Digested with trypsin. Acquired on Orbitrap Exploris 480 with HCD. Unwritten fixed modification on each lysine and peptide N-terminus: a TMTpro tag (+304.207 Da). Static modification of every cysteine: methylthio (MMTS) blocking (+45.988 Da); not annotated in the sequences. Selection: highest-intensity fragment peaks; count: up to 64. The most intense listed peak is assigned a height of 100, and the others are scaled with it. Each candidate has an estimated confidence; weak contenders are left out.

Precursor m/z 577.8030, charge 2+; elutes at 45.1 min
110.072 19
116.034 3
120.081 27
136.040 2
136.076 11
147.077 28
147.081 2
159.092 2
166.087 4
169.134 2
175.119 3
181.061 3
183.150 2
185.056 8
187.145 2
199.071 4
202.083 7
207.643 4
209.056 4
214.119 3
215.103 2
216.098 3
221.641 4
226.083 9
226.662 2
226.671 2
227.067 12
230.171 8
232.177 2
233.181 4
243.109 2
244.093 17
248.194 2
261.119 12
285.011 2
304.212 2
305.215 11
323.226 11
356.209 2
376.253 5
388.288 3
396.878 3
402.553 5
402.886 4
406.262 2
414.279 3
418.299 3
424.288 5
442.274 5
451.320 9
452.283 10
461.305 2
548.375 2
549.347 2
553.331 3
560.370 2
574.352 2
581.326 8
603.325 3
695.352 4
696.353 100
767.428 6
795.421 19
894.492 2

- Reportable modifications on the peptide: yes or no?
  No, none.

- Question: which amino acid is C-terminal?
  Glutamine, written Q.

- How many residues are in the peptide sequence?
  7 residues in total.

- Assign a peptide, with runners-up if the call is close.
  FEDVVNQ (confidence 98%)

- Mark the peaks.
  147.077 (y1+); 261.119 (y2+); 452.283 (b1+); 581.326 (b2+); 696.353 (b3+); 795.421 (b4+); 894.492 (b5+); 243.109 (y2-H2O+); 244.093 (y2-NH3+); 424.288 (a1+); 553.331 (a2+); 767.428 (a4+); 214.119 (int VN); 215.103 (int DV); 120.081 (Imm-F); 305.215 (whole tag)